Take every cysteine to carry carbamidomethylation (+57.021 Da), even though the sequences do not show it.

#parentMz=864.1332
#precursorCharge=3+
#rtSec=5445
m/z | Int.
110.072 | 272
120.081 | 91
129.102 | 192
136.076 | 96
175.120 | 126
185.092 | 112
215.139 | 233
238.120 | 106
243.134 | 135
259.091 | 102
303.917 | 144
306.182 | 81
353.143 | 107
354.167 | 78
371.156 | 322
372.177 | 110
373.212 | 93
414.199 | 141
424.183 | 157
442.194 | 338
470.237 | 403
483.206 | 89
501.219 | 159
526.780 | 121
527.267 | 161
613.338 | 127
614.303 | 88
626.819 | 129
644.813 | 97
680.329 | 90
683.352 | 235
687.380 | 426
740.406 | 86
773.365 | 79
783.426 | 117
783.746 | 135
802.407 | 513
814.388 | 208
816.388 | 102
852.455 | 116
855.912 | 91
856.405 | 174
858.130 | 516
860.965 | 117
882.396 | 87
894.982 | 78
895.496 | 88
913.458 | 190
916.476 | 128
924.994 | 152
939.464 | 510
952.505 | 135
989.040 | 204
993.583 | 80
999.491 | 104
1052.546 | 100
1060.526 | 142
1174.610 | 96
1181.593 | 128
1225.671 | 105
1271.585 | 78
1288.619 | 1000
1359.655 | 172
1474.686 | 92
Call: EIEELKQELILAEIHN[Deamidated]GVEQVR
ID confidence: almost certain
Modified residues: deamidation on N16
Molecular formula: C113H188N30O39
Theoretical neutral mass: 2589.3650 Da
Explained intensity: 52%
Bond coverage: 15 of 21
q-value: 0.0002
Measured neutral mass: 2589.378 Da
Residues the ladder does not order: E1-I2, G17-V21
Interpreted peaks: 175.120 (y1) | 687.380 (y6) | 802.407 (y7) | 939.464 (y8) | 470.237 (y8^2) | 1052.546 (y9) | 526.780 (y9^2) | 1181.593 (y10) | 626.819 (y11^2) | 860.965 (y15^2) | 924.994 (y16^2) | 989.040 (y17^2) | 740.406 (y19^3) | 243.134 (b2) | 372.177 (b3) | 501.219 (b4) | 614.303 (b5) | 999.491 (b8) | 1225.671 (b10) | 613.338 (b10^2) | 894.982 (b15^2) | 952.505 (b16^2) | 916.476 (y16-NH3^2) | 354.167 (b3-H2O) | 483.206 (b4-H2O) | 852.455 (b7-H2O) | 215.139 (a2) | 858.130 (precursor-H2O^3) | 259.091 (int EE) | 414.199 (int GVEQ) | 110.072 (immonium H)

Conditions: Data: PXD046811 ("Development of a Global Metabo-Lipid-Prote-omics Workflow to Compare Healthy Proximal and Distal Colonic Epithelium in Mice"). The material is from Mus musculus. Recorded for this sample: genotype: wild type; health: healthy. Cleaved with trypsin. The instrument was Q Exactive HF-X, and the fragmentation method was HCD.